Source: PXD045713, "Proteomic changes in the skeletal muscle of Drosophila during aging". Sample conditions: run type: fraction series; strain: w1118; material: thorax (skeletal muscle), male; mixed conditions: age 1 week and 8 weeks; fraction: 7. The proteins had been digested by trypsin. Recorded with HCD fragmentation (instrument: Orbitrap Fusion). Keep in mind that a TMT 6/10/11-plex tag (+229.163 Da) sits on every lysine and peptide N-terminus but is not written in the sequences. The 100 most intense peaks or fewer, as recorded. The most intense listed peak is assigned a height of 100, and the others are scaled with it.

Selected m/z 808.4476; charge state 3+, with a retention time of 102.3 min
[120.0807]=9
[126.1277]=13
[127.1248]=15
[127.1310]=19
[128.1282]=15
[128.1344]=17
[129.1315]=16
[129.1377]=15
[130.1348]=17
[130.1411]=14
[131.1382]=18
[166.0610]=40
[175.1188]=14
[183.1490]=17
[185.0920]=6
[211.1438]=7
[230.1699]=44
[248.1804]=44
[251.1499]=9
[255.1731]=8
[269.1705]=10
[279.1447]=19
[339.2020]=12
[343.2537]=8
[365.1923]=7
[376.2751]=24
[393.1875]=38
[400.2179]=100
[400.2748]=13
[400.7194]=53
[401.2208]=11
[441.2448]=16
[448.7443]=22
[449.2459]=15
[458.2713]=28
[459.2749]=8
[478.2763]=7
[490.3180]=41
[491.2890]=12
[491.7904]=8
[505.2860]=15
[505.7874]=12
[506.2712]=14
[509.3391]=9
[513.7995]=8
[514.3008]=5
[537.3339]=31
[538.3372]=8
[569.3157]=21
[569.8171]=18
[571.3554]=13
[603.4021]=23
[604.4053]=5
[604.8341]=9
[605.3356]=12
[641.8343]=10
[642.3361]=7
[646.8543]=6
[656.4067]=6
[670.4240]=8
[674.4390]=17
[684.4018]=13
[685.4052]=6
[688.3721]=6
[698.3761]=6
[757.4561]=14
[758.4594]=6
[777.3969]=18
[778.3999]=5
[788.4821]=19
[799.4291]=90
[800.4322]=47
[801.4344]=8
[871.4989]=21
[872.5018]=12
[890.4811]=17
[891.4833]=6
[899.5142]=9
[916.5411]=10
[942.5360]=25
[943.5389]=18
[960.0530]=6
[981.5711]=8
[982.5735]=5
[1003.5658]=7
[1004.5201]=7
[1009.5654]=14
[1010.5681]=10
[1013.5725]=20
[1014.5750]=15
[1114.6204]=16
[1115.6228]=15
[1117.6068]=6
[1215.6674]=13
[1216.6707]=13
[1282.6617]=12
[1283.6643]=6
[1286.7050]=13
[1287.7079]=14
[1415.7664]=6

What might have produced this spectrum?
LGHFDPLQATTAANSVLPSVR [99%]

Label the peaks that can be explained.
imm F = 120.0807 | tag reporter = 126.1277 | tag reporter = 127.1248 | tag reporter = 127.1310 | tag reporter = 128.1282 | tag reporter = 128.1344 | tag reporter = 129.1315 | tag reporter = 129.1377 | tag reporter = 130.1348 | tag reporter = 130.1411 | tag reporter = 131.1382 | y1 = 175.1188 | PL-CO internal = 183.1490 | PS internal = 185.0920 | PL internal = 211.1438 | cleaved tag = 230.1699 | b3^2 = 269.1705 | PLQ internal = 339.2020 | b1 = 343.2537 | b5^2 = 400.2179 | b2 = 400.2748 | b5^2+i = 400.7194 | b5^2+2i = 401.2208 | y4-NH3 = 441.2448 | b6^2 = 448.7443 | b6^2+i = 449.2459 | y4 = 458.2713 | y4+i = 459.2749 | b7^2 = 505.2860 | b7^2+i = 505.7874 | a3 = 509.3391 | b3 = 537.3339 | b3+i = 538.3372 | b8^2 = 569.3157 | b8^2+i = 569.8171 | y5 = 571.3554 | b9^2 = 604.8341 | b9^2+i = 605.3356 | a4 = 656.4067 | y6 = 670.4240 | b4 = 684.4018 | b4+i = 685.4052 | y7 = 757.4561 | y7+i = 758.4594 | b5 = 799.4291 | b5+i = 800.4322 | b5+2i = 801.4344 | y8 = 871.4989 | y8+i = 872.5018 | y9 = 942.5360 | y9+i = 943.5389 | a7 = 981.5711 | a7+i = 982.5735 | b7 = 1009.5654 | b7+i = 1010.5681 | y10 = 1013.5725 | y10+i = 1014.5750 | y11 = 1114.6204 | y11+i = 1115.6228 | y12 = 1215.6674 | y12+i = 1216.6707 | y13 = 1286.7050 | y13+i = 1287.7079

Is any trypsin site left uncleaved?
No.

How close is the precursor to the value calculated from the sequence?
We calculate m/z 808.4463, so the error is +1.6 ppm.

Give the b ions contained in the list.
b1, b2, b3, b4, b5, b6, b7, b8 and b9.